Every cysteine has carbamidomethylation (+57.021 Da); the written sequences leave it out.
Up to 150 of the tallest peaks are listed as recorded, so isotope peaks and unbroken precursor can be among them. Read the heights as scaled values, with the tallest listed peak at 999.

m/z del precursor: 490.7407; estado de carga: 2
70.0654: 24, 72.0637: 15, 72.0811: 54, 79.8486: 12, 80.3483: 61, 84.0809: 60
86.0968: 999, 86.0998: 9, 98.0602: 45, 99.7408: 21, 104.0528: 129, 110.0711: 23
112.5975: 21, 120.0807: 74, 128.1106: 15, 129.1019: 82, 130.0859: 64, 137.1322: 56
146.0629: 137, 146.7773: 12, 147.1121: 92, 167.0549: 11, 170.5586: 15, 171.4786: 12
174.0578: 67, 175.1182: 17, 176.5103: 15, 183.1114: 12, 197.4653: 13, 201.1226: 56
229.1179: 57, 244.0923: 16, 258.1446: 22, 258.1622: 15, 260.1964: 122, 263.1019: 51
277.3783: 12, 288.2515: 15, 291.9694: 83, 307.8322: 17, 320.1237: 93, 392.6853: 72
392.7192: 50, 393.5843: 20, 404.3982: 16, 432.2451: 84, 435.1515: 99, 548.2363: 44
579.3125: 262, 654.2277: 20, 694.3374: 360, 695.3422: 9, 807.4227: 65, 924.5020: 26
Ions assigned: 147.1121 = y1; 260.1964 = y2; 432.2451 = y4; 579.3125 = y5; 694.3374 = y6; 807.4227 = y7; 174.0578 = b1; 129.1019 = y1-H2O; 130.0859 = y1-NH3; 146.0629 = a1; 201.1226 = ID-CO internal; 229.1179 = ID internal; 263.1019 = DF internal; 320.1237 = DFG internal; 435.1515 = DFGD internal; 84.0809 = immonium K-NH3; 86.0968 = immonium L/I; 104.0528 = immonium M; 120.0807 = immonium F; 695.3422 = y6 13C
Best candidate: (+42.01)-MIDFGDLK
Confidence: high, 99%
Modifications: acetylation on the N-terminus | Chemical formula: C44H69N9O14S | Intensity explained: 77% | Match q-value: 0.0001 | Species: Schistosoma mansoni | Residues whose order the peaks leave open: G5-D6

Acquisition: The origin of the sample is Schistosoma mansoni. Experimental condition: material: esophageal fragment of adult worm; time: adult, 45 days after mouse infection. Proteins were subjected to digestion with trypsin. Acquisition was done on Q Exactive HF.